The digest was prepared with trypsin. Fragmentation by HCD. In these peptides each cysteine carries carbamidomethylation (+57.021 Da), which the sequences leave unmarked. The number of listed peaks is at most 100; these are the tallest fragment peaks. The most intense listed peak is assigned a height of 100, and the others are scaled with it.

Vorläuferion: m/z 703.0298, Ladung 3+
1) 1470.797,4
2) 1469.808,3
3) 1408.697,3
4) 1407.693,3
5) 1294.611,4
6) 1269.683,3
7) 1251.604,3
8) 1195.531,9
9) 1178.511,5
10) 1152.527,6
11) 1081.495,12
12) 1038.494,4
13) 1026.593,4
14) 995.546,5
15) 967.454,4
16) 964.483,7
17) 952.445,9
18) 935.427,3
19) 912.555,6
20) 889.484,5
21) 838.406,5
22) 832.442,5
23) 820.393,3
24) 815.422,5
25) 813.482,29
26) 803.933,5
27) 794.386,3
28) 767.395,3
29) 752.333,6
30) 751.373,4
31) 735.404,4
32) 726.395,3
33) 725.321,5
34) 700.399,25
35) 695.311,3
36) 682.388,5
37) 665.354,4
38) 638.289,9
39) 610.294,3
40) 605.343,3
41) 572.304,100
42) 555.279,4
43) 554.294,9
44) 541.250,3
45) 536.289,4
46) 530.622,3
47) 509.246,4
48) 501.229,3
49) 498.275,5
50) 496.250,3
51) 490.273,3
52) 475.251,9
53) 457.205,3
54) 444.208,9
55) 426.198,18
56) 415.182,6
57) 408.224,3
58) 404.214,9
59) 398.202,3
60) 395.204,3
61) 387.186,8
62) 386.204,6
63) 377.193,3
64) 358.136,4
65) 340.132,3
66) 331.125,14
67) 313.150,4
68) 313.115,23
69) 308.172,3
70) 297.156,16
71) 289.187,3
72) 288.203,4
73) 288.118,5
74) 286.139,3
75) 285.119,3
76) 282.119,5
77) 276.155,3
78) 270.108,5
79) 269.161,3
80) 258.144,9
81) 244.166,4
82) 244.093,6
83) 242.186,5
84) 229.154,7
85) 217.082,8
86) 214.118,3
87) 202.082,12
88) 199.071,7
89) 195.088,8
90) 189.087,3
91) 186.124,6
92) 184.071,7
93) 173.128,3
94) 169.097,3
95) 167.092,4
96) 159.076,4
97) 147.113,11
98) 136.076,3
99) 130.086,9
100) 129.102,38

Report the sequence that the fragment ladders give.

At charge 3+, a precursor m/z of 703.0298 gives a neutral mass of 2106.068 Da.

The y series is read from the C-terminus and starts from water plus a proton (19.018):
y1 147.113: +128.095 = K
y2 276.155: +129.042 = E
y3 404.214: +128.059 = Q
y4 475.251: +71.037 = A
y5 572.304: +97.053 = P
y6 700.399: +128.095 = K
y7 813.482: +113.083 = L/I
y8 912.555: +99.073 = V
y9 1026.593: +114.038 = N
y11 1269.683: +243.090 = a gap that may be D + Q, or E + N, or G + W (this step gives no order)
y13 1469.808: +200.125 = a gap that may be L/I + S, or T + V (this step gives no order)
From the last y ion to the whole peptide (MH+): 637.27 = a stretch of undetermined residues

From the N-terminus, the b series, with one proton (1.007) as its origin:
b2 202.082: +201.075 = a gap that may be N + S (this step gives no order)
b3 331.125: +129.043 = E
b4 444.208: +113.083 = L/I
b5 501.229: +57.021 = G
b6 638.289: +137.060 = H
b7 725.321: +87.032 = S
b8 838.406: +113.085 = L/I
b9 952.445: +114.039 = N
b10 1081.495: +129.050 = E
b11 1195.531: +114.036 = N
b12 1294.611: +99.080 = V
b13 1407.693: +113.082 = L/I

Partial sequence: [201.075]ELGHSLNENVLKPAQEK. Leu and Ile weigh the same, so both are written L.

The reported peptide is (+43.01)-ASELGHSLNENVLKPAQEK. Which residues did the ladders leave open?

(+43.01)-AS accounts for the 201.075 gap (calc. 201.075).
Its calculated mass is 2106.071 Da, and the precursor gives 2106.068.

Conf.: 99%
What each peak is: y1 = 147.113 | y2 = 276.155 | y3 = 404.214 | y4 = 475.251 | y5 = 572.304 | y6 = 700.399 | y7 = 813.482 | y8 = 912.555 | y9 = 1026.593 | y11 = 1269.683 | y13 = 1469.808 | y13^2+ = 735.404 | y14^2+ = 803.933 | y15^2+ = 832.442 | b2 = 202.082 | b3 = 331.125 | b4 = 444.208 | b5 = 501.229 | b6 = 638.289 | b7 = 725.321 | b8 = 838.406 | b9 = 952.445 | b10 = 1081.495 | b10^2+ = 541.250 | b11 = 1195.531 | b12 = 1294.611 | b13 = 1407.693 | y1-H2O = 129.102 | y1-NH3 = 130.086 | y2-H2O = 258.144 | y3-H2O = 386.204 | y3-NH3 = 387.186 | y5-H2O = 554.294 | y5-NH3 = 555.279 | y6-H2O = 682.388 | y13-H2O^2+ = 726.395 | b2-H2O = 184.071 | b3-H2O = 313.115 | b4-H2O = 426.198 | b8-H2O = 820.393 | b9-NH3 = 935.427 | b11-NH3 = 1178.511 | a6 = 610.294 | int(GH-CO) = 167.092 | int(PA) = 169.097 | int(NV-CO) = 186.124 | int(SE-CO) = 189.087 | int(GH) = 195.088 | int(SE-H2O) = 199.071 | int(NV) = 214.118 | int(SE) = 217.082 | int(LK) = 242.186 | int(NE) = 244.093 | int(GHS) = 282.119 | int(PAQ) = 297.156 | int(LGH) = 308.172 | int(NEN) = 358.136 | int(LGHS) = 395.204 | int(NENV) = 457.205 | b13 M+1 = 1408.697